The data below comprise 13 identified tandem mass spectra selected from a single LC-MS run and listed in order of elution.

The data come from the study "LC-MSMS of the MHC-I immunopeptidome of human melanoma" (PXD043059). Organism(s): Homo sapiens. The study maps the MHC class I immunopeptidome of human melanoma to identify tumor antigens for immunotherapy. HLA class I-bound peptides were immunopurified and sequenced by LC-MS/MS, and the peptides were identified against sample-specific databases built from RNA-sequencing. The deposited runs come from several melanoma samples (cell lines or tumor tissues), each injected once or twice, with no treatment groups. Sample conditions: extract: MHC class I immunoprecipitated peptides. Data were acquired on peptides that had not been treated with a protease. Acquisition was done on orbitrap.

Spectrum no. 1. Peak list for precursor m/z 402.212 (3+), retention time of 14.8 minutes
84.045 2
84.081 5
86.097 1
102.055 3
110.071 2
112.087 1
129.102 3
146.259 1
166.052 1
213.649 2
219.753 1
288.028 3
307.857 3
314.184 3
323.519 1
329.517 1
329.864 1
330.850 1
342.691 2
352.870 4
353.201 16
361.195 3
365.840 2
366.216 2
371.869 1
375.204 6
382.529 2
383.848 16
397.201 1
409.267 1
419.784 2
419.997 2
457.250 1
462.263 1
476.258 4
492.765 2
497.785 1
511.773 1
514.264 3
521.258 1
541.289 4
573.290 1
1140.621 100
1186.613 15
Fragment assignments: 84.045: Imm-E-H2O, 86.097: Imm-L/I, 102.055: Imm-E, 112.087: Imm-R-NH3, 166.052: y(1), 213.649: b(3)++, 342.691: b(5)++, 409.267: b(3)-NH3, 457.250: y(4)-CH4SO, 476.258: b(7)-NH3++, 511.773: b(8)-NH3++, 521.258: y(4)
Sequences that fit:
- RIREEQRAM(ox), probability 90%
Mods: oxidation on M9

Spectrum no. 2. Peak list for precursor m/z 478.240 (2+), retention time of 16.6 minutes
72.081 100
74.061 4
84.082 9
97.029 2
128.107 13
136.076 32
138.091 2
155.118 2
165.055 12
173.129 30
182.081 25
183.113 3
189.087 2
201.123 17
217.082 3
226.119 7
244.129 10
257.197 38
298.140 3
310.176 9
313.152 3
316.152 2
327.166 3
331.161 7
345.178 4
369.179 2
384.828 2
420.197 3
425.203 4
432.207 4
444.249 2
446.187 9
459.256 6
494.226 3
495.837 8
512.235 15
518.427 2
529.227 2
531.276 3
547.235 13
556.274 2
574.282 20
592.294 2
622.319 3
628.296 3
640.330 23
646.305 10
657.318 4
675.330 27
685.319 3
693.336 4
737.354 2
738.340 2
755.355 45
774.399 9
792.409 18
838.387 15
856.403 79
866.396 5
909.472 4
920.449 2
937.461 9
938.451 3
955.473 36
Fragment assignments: 72.081: Imm-V, 74.061: Imm-T, 84.082: Imm-K-NH3, 136.076: Imm-Y, 173.129: a(2), 182.081: y(1), 183.113: b(2)-H2O, 189.087: internal TD-CO, 201.123: b(2), 217.082: internal TD, 244.129: internal DK, 298.140: b(3)-H2O, 310.176: y(2), 313.152: internal DKS-H2O, 316.152: b(3), 327.166: internal TDK-H2O, 331.161: internal DKS, 345.178: internal TDK, 369.179: y(6)-H2O++, 420.197: y(7)-NH3++, 425.203: y(3), 432.207: internal TDKS, 444.249: b(4), 446.187: internal DKSD, 459.256: internal KSDK, 494.226: y(4)-H2O, 512.235: y(4), 531.276: b(5), 622.319: y(5)-H2O, 628.296: b(6)-H2O, 640.330: y(5), 646.305: b(6), 755.355: y(6), 774.399: b(7), 838.387: y(7)-H2O, 856.403: y(7), 955.473: precursor
Sequences that fit:
- VTDKSDKY, probability 99%
Mods: none

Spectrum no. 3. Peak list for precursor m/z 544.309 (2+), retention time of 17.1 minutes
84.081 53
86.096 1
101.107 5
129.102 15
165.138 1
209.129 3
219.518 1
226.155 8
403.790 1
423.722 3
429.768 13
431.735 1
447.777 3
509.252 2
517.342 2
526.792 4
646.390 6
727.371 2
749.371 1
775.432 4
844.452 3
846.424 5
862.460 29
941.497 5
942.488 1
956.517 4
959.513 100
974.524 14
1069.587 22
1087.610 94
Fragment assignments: 84.081: Imm-K-NH3, 86.096: Imm-L/I, 101.107: a(1), 209.129: b(2)-NH3, 226.155: b(2), 431.735: y(7)++, 517.342: y(4), 646.390: y(5), 727.371: b(6), 775.432: y(6), 844.452: y(7)-H2O, 862.460: y(7), 941.497: y(8)-H2O, 942.488: y(8)-NH3, 956.517: b(8), 959.513: y(8), 1087.610: precursor
Sequences that fit:
- KPSEERKTI, probability 99%
Mods: none

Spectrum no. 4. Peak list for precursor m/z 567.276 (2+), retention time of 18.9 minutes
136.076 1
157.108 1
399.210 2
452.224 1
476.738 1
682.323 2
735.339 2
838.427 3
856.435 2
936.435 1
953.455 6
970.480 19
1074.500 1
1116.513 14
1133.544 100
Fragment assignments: 136.076: Imm-Y, 399.210: b(3), 452.224: y(3), 476.738: b(8)++, 682.323: b(6), 735.339: y(6), 838.427: b(7), 1133.544: precursor
Sequences that fit:
- RQNPGERNY, probability 90%
Mods: none

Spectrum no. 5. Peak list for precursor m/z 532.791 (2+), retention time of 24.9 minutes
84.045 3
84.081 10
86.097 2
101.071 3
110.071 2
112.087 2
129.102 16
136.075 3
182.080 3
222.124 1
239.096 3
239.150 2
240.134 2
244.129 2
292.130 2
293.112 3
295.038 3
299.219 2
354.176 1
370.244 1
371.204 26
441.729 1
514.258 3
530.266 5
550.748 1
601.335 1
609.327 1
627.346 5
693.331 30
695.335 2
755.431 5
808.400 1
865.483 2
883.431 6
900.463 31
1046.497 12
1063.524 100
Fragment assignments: 84.045: Imm-Q-NH3, 84.081: Imm-K-NH3, 86.097: Imm-L/I, 101.071: Imm-Q, 136.075: Imm-Y, 182.080: y(1), 239.150: b(2)-H2O, 240.134: b(2)-NH3, 292.130: y(2)-H2O, 293.112: y(2)-NH3, 370.244: b(3), 627.346: b(6), 695.335: y(6), 755.431: b(7), 865.483: b(8)-H2O
Sequences that fit:
- KQIAADKQY, probability 90%
Mods: none

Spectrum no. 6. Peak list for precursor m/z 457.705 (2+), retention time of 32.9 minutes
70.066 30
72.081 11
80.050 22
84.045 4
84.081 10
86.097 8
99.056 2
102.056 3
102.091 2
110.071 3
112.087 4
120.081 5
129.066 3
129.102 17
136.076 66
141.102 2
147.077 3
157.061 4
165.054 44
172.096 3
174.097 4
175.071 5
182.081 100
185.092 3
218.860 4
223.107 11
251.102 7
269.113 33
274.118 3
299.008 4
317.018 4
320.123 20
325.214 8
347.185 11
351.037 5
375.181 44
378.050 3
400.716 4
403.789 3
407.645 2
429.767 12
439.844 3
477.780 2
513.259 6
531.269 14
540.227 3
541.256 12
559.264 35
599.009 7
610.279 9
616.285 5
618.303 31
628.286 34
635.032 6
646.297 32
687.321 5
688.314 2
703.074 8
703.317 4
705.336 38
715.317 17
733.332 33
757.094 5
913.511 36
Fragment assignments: 70.066: Imm-P, 112.087: Imm-R-NH3, 136.076: Imm-Y, 147.077: internal SS-CO, 157.061: internal SS-H2O, 175.071: internal SS, 182.081: y(1), 185.092: internal PS, 251.102: y(2)-H2O, 269.113: y(2), 347.185: a(3), 375.181: b(3), 531.269: a(5), 540.227: y(5), 541.256: b(5)-H2O, 559.264: b(5), 618.303: a(6), 628.286: b(6)-H2O, 646.297: b(6), 705.336: a(7), 715.317: b(7)-H2O, 733.332: b(7)
Sequences that fit:
- RSMPSSSY, probability 99%
Mods: none

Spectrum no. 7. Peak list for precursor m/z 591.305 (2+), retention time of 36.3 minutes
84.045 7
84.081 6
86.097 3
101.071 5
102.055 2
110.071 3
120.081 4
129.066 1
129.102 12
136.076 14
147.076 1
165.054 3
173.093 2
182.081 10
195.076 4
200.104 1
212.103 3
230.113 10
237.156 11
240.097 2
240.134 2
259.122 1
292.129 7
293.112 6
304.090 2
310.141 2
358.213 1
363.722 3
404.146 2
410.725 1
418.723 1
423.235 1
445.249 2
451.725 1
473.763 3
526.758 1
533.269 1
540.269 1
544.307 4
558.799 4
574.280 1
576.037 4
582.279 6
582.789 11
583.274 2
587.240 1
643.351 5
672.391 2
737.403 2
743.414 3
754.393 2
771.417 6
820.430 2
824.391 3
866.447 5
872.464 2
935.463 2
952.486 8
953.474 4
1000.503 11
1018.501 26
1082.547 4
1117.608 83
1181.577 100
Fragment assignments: 84.045: Imm-E-H2O, 84.081: Imm-K-NH3, 101.071: Imm-Q, 102.055: Imm-E, 136.076: Imm-Y, 182.081: y(1), 212.103: b(2)-H2O, 230.113: b(2), 292.129: y(2)-H2O, 293.112: y(2)-NH3, 310.141: y(2), 358.213: b(3), 582.789: precursor-NH3++, 672.391: b(5), 743.414: b(6), 824.391: y(6), 872.464: b(7), 935.463: y(7)-NH3, 952.486: y(7), 1000.503: b(8)
Sequences that fit:
- TQKKWAEQY, probability 90%
Mods: none

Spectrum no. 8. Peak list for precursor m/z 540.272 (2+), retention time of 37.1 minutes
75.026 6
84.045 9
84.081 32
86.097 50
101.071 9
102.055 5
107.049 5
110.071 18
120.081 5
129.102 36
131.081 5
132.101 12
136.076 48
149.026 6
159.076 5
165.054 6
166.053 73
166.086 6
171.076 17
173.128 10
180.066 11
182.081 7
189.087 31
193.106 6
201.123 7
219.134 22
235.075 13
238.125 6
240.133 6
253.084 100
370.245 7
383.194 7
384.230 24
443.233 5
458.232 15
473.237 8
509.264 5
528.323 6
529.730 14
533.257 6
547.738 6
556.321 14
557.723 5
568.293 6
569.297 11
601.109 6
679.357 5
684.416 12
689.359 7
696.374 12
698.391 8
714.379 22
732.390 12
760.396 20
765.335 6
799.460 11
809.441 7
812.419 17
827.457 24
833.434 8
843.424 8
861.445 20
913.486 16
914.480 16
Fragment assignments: 84.045: Imm-E-H2O, 84.081: Imm-K-NH3, 86.097: Imm-L/I, 101.071: Imm-Q, 102.055: Imm-E, 166.053: y(1), 189.087: y(2)-CH4SO, 235.075: y(2)-H2O, 240.133: b(2)-NH3, 253.084: y(2), 370.245: b(3), 696.374: b(7)-H2O, 714.379: b(7), 799.460: a(8), 809.441: b(8)-H2O, 827.457: b(8), 914.480: b(9)
Sequences that fit:
- KQIEGTGISM(ox), probability 90%
Mods: oxidation on M10

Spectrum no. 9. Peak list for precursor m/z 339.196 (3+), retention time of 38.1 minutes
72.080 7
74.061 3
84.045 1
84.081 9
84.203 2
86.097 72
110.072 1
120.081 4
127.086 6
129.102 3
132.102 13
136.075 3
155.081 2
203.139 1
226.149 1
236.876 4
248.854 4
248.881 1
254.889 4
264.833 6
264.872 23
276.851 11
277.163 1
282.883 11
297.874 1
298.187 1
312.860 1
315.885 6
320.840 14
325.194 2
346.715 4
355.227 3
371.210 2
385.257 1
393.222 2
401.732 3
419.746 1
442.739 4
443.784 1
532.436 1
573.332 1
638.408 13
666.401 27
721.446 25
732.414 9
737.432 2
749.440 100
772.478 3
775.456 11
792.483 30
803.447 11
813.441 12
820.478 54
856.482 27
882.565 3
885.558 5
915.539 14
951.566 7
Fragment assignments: 84.081: Imm-K-NH3, 86.097: Imm-L/I, 127.086: a(2), 132.102: y(1), 155.081: b(2), 203.139: y(2), 277.163: b(5)++, 325.194: b(6)-NH3++, 442.739: b(8)++, 638.408: a(6), 666.401: b(6), 749.440: b(7)-CH4SO, 813.441: b(7), 820.478: b(8)-CH4SO
Sequences that fit:
- GPKRNLM(ox)AL, probability 98%
Mods: oxidation on M7

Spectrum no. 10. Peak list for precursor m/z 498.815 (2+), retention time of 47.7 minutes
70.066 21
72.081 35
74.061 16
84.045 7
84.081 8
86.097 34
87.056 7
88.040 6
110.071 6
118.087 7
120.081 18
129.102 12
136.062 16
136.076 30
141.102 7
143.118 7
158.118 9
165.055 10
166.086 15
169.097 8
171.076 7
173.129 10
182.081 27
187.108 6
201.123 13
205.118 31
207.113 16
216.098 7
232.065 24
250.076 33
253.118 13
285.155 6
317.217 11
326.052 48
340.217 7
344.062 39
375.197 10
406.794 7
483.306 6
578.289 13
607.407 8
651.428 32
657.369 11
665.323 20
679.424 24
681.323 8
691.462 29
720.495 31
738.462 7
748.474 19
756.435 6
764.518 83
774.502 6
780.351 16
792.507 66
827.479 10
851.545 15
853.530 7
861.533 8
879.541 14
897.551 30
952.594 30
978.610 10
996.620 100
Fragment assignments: 70.066: Imm-P, 72.081: Imm-V, 74.061: a(1), 84.081: Imm-K-NH3, 86.097: Imm-L/I, 118.087: y(1), 187.108: y(2)-H2O, 205.118: y(2), 340.217: b(6)++, 483.306: b(4), 651.428: a(6), 679.424: b(6), 691.462: internal PRKPVL, 764.518: a(7), 774.502: b(7)-H2O, 792.507: b(7), 851.545: a(8), 861.533: b(8)-H2O, 879.541: b(8), 996.620: precursor
Sequences that fit:
- TPRKPVLSV, probability 99%
Mods: none

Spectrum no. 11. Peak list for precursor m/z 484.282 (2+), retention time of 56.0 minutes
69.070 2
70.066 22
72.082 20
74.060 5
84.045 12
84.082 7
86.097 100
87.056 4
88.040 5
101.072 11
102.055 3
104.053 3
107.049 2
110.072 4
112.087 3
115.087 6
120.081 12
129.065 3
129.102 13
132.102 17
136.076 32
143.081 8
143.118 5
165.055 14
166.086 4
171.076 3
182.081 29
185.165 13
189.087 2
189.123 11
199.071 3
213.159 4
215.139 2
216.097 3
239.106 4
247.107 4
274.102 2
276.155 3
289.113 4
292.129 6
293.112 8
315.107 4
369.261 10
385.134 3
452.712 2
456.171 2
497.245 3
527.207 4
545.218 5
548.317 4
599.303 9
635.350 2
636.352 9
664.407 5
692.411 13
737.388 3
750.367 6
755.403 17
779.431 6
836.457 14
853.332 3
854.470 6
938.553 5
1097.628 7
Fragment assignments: 70.066: Imm-P, 72.082: Imm-V, 84.045: Imm-E-H2O, 86.097: Imm-L/I, 102.055: Imm-E, 112.087: Imm-R-NH3, 132.102: y(1), 185.165: a(2), 189.123: y(2), 213.159: b(2), 274.102: internal ESG, 276.155: y(3), 369.261: b(3), 599.303: y(6), 692.411: b(6), 737.388: y(7)-H2O, 755.403: y(7), 836.457: b(8), 854.470: y(8)
Sequences that fit:
- IVRPPESGL, probability 99%
Mods: none

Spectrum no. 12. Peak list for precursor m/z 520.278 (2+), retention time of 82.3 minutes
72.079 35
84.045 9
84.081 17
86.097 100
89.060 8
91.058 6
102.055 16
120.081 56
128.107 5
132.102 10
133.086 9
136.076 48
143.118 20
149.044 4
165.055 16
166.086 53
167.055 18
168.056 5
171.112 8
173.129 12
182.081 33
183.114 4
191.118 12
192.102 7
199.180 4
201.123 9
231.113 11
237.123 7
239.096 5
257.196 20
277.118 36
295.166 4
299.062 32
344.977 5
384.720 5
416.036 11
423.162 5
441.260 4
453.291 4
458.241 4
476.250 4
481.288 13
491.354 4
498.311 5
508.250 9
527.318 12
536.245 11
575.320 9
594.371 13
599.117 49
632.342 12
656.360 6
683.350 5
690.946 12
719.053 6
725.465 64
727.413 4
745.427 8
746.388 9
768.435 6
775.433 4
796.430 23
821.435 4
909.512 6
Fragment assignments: 72.079: Imm-V, 84.045: Imm-E-H2O, 84.081: Imm-K-NH3, 86.097: Imm-L/I, 102.055: Imm-E, 120.081: Imm-F, 166.086: y(1), 191.118: a(2), 277.118: y(2)-H2O, 458.241: b(4)-H2O, 476.250: b(4), 575.320: b(5), 632.342: b(6), 727.413: b(7)-H2O, 745.427: b(7), 821.435: y(7)
Sequences that fit:
- AFKEVGIEF, probability 99%
Mods: none

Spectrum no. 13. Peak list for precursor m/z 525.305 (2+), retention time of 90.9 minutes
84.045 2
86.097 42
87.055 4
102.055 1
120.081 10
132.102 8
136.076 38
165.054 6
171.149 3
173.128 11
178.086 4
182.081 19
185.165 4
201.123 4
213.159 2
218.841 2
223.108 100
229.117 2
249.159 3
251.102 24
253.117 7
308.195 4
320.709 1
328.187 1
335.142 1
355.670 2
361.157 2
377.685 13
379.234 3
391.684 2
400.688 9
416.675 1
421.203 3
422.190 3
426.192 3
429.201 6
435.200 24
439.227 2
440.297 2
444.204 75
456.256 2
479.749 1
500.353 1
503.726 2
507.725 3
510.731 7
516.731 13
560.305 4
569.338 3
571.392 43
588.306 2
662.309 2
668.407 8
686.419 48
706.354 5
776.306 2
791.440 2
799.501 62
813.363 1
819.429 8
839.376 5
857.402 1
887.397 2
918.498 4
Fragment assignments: 86.097: Imm-L/I, 132.102: y(1), 136.076: Imm-Y, 201.123: internal LD-CO, 213.159: y(2)-H2O, 223.108: a(2), 229.117: internal LD, 251.102: b(2), 440.297: internal ARLV, 456.256: internal LDAR, 500.353: y(4), 571.392: y(5), 668.407: y(6)-H2O, 686.419: y(6), 706.354: b(6), 791.440: a(7), 799.501: y(7), 819.429: b(7), 918.498: b(8)
Sequences that fit:
- SYLDARLVL, probability 99%
Mods: none